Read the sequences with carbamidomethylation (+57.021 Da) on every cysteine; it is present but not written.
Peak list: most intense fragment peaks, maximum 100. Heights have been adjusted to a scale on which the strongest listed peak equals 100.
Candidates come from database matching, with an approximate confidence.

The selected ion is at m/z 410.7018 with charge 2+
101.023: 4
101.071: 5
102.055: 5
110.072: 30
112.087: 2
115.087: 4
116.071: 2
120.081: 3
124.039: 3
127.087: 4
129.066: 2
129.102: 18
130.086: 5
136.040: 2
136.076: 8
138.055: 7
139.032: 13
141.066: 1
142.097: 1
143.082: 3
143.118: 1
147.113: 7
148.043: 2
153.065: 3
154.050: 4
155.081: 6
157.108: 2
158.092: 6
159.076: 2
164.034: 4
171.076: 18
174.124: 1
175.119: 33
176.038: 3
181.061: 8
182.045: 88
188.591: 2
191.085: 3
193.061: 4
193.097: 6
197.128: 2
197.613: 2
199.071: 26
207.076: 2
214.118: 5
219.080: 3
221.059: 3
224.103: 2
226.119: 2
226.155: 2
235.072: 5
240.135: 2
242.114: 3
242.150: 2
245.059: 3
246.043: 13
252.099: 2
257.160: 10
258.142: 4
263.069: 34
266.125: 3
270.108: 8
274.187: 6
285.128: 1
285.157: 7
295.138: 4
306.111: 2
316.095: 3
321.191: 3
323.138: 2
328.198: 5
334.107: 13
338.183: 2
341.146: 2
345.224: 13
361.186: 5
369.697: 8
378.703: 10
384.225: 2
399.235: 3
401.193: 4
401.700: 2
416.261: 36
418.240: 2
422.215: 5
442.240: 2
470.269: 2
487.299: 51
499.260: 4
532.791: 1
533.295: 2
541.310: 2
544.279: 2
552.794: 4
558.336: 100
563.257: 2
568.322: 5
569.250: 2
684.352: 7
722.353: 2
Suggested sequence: DM(ox)AAAAVR
Confidence in the match: secure, 99%
Elemental formula: C32H57N11O12S | Explained intensity: 51% | Bonds covered: 6 of 7 | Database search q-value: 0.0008
Peak annotations: Imm-R-NH3 112.087 | int(AA-CO) 115.087 | int(AA) 143.082 | y1-H2O 157.108 | y1-NH3 158.092 | y1 175.119 | int(M(ox)A-CO) 191.085 | b2-CH4SO 199.071 | int(AAA) 214.118 | int(M(ox)A) 219.080 | a2 235.072 | int(AAV) 242.150 | b2-H2O 245.059 | y2-NH3 257.160 | b2 263.069 | b3-CH4SO 270.108 | y2 274.187 | int(AAAA) 285.157 | a3 306.111 | b3-H2O 316.095 | y3-NH3 328.198 | b3 334.107 | b4-CH4SO 341.146 | y3 345.224 | p-CH4SO++ 378.703 | y4-NH3 399.235 | p-H2O++ 401.700 | y4 416.261 | y5-NH3 470.269 | y5 487.299 | y6-NH3 541.310 | y6 558.336

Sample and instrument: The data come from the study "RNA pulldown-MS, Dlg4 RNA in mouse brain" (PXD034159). Source species: Mus musculus. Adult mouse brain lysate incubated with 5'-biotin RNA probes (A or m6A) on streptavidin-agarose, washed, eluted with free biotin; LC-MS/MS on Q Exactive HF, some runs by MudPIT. Sample conditions: material: brain lysate; extract: RNA pulldown eluate (biotin elution). Peptides were produced with trypsin as the protease. Data acquired on Q Exactive HF.